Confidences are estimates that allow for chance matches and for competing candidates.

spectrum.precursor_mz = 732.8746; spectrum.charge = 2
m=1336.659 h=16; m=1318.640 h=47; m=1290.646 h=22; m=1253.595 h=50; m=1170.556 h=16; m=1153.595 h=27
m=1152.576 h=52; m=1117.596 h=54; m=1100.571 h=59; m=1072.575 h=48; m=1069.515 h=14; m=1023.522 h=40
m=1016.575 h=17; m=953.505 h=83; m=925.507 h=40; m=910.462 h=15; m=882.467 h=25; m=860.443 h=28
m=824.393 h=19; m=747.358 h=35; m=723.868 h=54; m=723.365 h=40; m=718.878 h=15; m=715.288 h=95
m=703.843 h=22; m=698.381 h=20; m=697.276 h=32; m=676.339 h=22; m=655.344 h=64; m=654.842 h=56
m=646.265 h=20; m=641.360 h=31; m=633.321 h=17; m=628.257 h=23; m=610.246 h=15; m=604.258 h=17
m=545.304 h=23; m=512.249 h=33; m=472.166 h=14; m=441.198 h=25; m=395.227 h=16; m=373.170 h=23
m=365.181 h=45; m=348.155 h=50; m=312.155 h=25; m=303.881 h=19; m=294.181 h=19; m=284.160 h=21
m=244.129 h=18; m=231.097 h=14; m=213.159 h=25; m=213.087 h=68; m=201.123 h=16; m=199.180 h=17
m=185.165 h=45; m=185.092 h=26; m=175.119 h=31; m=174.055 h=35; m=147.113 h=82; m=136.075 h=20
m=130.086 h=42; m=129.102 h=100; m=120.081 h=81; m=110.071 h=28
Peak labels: y1 (147.113), y2 (365.181), y3 (512.249), y7 (824.393), y11 2+ (676.339), b5 (641.360), b6 (698.381), b8 (882.467), b9 (953.505), b10 (1100.571), b11 (1318.640), y1-H2O (129.102), y1-NH3 (130.086), y2-NH3 (348.155), a2 (199.180), a9 (925.507), a10 (1072.575), a11 (1290.646), p-H2O 2+ (723.868), imm. F (120.081)
Ranked matches:
#1 ILREEGPSAFW(diox)K: fairly high
PTMs: dioxidation on W11; Formula: C67H101N17O20; Calculated mass: 1463.7409 Da; Error: -4.3 ppm; Explained intensity: 42%; Bonds covered: 7 of 11; Species: Homo sapiens; Stretches of unproven order: L2-E5, P7-S8

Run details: Source organism: Homo sapiens. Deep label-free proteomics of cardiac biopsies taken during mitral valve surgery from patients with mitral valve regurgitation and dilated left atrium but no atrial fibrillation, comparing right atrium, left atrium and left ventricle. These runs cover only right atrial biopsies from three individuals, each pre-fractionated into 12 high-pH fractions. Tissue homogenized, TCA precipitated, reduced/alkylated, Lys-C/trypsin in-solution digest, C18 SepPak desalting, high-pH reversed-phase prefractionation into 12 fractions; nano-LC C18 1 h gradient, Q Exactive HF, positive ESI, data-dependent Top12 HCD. Sample conditions: material: right atrium biopsy; clinical group: mitral valve regurgitation; fraction: 3. Proteolysis: trypsin. Fragmentation method: HCD.